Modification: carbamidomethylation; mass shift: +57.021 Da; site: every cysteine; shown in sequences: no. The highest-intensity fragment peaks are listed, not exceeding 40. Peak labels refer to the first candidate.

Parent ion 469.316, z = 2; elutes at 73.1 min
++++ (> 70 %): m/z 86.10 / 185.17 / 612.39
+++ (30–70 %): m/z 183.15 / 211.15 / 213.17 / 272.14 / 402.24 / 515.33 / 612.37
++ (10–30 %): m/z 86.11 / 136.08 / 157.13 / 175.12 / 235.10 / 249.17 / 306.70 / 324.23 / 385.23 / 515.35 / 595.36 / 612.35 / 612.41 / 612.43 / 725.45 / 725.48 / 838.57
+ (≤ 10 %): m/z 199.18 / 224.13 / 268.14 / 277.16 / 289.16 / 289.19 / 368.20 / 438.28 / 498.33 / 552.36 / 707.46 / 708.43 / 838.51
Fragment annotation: y(1) +R = 175.12; y(2) +N = 289.16; y(3) +I = 402.24; y(4) +L = 515.33; y(5) +P = 612.39; y(5)^2 = 306.70; y(6) +L = 725.48; y(7) +I = 838.57; b(2) +VI = 213.17; y(2)-NH3 = 272.14; y(3)-NH3 = 385.23; y(4)-NH3 = 498.33; y(5)-NH3 = 595.36; y(6)-NH3 = 708.43; a(2) = 185.17; internal LP-CO = 183.15; internal LP = 211.15; internal ILP = 324.23; internal PLIN = 438.28
Suggested sequence: VILPLINR
Confidence: very high
Could also be: n/a
Molecular formula: C44H80N12O10
Bond coverage: 7 of 7
Taxon: Helicobacter pylori
Observed mass: 936.617 Da
Residues the ladder does not order: none

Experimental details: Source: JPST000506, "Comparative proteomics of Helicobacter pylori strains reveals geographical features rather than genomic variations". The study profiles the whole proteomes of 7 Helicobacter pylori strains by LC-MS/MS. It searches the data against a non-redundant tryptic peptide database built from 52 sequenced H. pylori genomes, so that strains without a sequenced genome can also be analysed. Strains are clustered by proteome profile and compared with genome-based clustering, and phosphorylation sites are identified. Cleaved with trypsin.